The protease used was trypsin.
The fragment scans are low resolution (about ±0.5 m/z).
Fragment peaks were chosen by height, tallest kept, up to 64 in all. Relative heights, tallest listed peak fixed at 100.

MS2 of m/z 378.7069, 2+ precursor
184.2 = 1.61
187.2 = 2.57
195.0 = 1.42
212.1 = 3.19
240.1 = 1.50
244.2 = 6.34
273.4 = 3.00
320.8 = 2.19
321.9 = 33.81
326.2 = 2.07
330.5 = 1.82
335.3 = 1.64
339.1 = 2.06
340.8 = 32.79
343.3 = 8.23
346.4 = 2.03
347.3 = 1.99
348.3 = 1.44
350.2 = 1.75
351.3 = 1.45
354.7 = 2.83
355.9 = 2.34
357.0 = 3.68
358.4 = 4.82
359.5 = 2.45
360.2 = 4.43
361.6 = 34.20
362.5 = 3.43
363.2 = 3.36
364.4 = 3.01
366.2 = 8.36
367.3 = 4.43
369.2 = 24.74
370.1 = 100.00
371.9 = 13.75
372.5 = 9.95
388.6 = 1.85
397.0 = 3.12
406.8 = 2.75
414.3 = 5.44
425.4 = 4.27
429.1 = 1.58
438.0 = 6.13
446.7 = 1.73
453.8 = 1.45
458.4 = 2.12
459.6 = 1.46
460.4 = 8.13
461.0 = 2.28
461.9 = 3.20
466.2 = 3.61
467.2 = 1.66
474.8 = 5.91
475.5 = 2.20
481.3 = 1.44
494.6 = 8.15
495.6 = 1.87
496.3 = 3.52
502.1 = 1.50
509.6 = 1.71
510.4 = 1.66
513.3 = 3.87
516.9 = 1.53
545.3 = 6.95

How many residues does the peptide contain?
The peptide is 7 residues long.

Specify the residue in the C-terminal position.
Lysine, K.

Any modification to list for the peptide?
No modification to report.

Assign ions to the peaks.
212.1 b2, 244.2 y2, 321.9 y6 2+, 343.3 y3 or b3, 370.1 prec-H2O 2+, 496.3 b5-NH3, 513.3 b5, 545.3 y5

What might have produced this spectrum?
{"NPMAVPK": "probable"}